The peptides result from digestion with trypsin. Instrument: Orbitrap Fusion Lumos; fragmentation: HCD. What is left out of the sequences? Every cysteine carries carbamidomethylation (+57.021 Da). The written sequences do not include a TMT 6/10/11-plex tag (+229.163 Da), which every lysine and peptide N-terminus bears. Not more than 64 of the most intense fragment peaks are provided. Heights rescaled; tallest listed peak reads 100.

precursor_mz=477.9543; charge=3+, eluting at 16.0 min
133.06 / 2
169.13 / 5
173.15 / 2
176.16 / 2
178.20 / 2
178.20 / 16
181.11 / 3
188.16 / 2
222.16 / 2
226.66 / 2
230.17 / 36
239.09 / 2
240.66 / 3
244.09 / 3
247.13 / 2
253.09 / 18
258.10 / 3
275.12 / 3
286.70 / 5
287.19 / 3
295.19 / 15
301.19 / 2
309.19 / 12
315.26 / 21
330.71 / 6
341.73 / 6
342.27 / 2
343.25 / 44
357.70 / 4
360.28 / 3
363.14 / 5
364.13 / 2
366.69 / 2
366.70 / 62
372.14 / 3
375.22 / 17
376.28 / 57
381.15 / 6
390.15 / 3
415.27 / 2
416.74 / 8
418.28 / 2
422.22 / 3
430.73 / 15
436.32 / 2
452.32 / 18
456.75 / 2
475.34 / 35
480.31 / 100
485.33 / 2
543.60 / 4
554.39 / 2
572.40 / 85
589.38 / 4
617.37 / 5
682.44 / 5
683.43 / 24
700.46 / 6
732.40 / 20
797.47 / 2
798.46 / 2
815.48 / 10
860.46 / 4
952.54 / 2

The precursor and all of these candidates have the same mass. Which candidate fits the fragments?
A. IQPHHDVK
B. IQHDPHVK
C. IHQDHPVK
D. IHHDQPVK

D

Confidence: confident, 99%
Ions assigned: {"230.17": "intact tag", "240.66": "b2++", "244.09": "int DQ", "247.13": "int HH-CO", "253.09": "int HD", "275.12": "int HH", "286.70": "y3++", "309.19": "b3++", "315.26": "a1+", "343.25": "b1+", "357.70": "b4-H2O++", "366.70": "b4++", "376.28": "y1+", "381.15": "int HDQ", "390.15": "int HHD", "422.22": "b5-NH3++", "430.73": "b5++", "452.32": "a2+", "475.34": "y2+", "480.31": "b2+", "554.39": "y3-H2O+", "572.40": "y3+", "589.38": "a3+", "617.37": "b3+", "682.44": "y4-H2O+", "683.43": "y4-NH3+", "700.46": "y4+", "732.40": "b4+", "797.47": "y5-H2O+", "798.46": "y5-NH3+", "815.48": "y5+", "860.46": "b5+", "952.54": "y6+"}